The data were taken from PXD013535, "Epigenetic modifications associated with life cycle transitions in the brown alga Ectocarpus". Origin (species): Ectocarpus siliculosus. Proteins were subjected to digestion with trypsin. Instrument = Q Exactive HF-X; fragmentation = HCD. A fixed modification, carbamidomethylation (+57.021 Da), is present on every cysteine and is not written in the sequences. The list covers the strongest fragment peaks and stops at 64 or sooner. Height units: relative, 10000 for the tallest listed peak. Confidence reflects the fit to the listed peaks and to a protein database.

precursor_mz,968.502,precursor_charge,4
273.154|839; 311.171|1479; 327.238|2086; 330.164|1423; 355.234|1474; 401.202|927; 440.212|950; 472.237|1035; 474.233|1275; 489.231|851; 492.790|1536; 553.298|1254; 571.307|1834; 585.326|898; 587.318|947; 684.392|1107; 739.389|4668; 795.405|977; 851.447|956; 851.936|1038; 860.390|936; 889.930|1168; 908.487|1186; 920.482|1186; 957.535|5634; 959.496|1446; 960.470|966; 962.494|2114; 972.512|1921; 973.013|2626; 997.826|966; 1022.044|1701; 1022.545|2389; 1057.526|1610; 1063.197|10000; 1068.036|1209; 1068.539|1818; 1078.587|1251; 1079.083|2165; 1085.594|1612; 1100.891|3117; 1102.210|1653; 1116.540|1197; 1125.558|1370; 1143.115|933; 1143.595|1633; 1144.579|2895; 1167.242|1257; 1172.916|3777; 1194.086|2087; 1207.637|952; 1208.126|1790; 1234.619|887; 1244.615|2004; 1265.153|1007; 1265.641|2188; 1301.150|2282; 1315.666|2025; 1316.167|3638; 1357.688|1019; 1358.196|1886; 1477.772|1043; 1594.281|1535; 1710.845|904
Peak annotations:
y9	957.535
y10 +Q	1085.594
y14	1477.772
y14²⁺	739.389
y17²⁺ +GED	889.930
y21²⁺	1068.036
y22²⁺ +D	1125.558
y23²⁺ +H	1194.086
y24²⁺ +T	1244.615
y25²⁺ +L	1301.150
y26²⁺ +I	1357.688
y28³⁺ +NY	997.826
y30²⁺ +PV	1594.281
y30³⁺	1063.197
y31³⁺ +L	1100.891
y33³⁺ +SE	1172.916
b4	355.234
b6 +SE	571.307
b7 +L	684.392
y22-H2O²⁺	1116.540
b6-H2O	553.298
b25-H2O²⁺	1265.641
b26-H2O²⁺	1316.167
a4	327.238
int PVN	311.171
int LSE	330.164
int ALSE	401.202
int PVNY	474.233
int PVNYI	587.318
y21²⁺ isotope	1068.539
y26²⁺ isotope	1358.196
Likeliest peptide: VAALSELPVNYILTHDSIGVGEDGPTHQPVETVSGLR
Confidence: 90%
Other contenders: none in contention
Mods: none | Elemental formula: C170H272N46O57 | Cleavages seen: 14 of 36 | Protein match: transketolase (Esi_0002_0327, D7FQF5) | Taxon: Ectocarpus siliculosus